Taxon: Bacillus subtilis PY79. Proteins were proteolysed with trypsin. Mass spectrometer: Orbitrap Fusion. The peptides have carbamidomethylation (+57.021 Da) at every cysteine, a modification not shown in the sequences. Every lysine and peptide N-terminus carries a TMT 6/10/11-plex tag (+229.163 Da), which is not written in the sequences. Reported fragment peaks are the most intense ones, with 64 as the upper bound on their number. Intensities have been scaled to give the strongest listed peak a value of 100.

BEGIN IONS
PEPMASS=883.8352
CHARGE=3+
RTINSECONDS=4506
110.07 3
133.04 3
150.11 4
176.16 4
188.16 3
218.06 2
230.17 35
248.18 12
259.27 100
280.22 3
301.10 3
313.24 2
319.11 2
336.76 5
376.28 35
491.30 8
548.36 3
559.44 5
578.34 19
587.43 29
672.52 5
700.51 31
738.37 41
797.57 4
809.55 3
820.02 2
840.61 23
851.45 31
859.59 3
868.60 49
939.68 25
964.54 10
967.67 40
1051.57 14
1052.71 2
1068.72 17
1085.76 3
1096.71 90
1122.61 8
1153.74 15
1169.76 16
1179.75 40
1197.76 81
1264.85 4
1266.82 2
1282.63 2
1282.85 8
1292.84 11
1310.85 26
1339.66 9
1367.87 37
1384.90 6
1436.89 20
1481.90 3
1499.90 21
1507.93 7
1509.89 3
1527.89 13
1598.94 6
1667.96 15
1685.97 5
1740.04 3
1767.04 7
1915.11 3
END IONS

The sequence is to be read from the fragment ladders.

The neutral mass is 2648.484 Da for the 3+ precursor at m/z 883.8352.

Starting from water plus a proton (19.018), the y series reads from the C-terminus:
y1 376.28: +357.26 = K(+229.16)
y2 491.30: +115.02 = D
y3 578.34: +87.04 = S
y4 738.37: +160.03 = C(+57.02)
y5 851.45: +113.08 = L/I
y6 964.54: +113.09 = L/I
y7 1051.57: +87.03 = S
y8 1122.61: +71.04 = A
y9 1282.63: +160.02 = C(+57.02)
y10 1339.66: +57.03 = G
How far from the last y ion to MH+? 1309.83 = an unassigned stretch

b fragments, read from the N-terminus, starting with one proton (1.007):
b1 587.43: +586.42 = K(+229.16) with the terminal +229.16
b2 700.51: +113.08 = L/I
b3 797.57: +97.06 = P
b4 868.60: +71.03 = A
b5 967.67: +99.07 = V
b6 1096.71: +129.04 = E
b7 1197.76: +101.05 = T
b8 1310.85: +113.09 = L/I
b9 1367.87: +57.02 = G
b10 1527.89: +160.02 = C(+57.02)
b11 1598.94: +71.05 = A
b12 1685.97: +87.03 = S

The matching peptide is KLPAVETLGCASIICSDK; 2648.485 Da is its calculated mass. These steps cannot tell L from I.

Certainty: 0.99
Matched peaks: 376.28: y1 | 491.30: y2 | 578.34: y3 | 738.37: y4 | 851.45: y5 | 964.54: y6 | 1051.57: y7 | 1122.61: y8 | 1282.63: y9 | 1339.66: y10 | 587.43: b1 | 700.51: b2 | 797.57: b3 | 868.60: b4 | 967.67: b5 | 1096.71: b6 | 1197.76: b7 | 1310.85: b8 | 1367.87: b9 | 1527.89: b10 | 1598.94: b11 | 1685.97: b12 | 1179.75: b7-H2O | 1292.84: b8-H2O | 1509.89: b10-H2O | 1667.96: b12-H2O | 559.44: a1 | 672.52: a2 | 840.61: a4 | 939.68: a5 | 1068.72: a6 | 1169.76: a7 | 1282.85: a8 | 218.06: int(GC) | 301.10: int(CAS-H2O) | 319.11: int(CAS) | 133.04: immonium C(cam) | 230.17: cleaved tag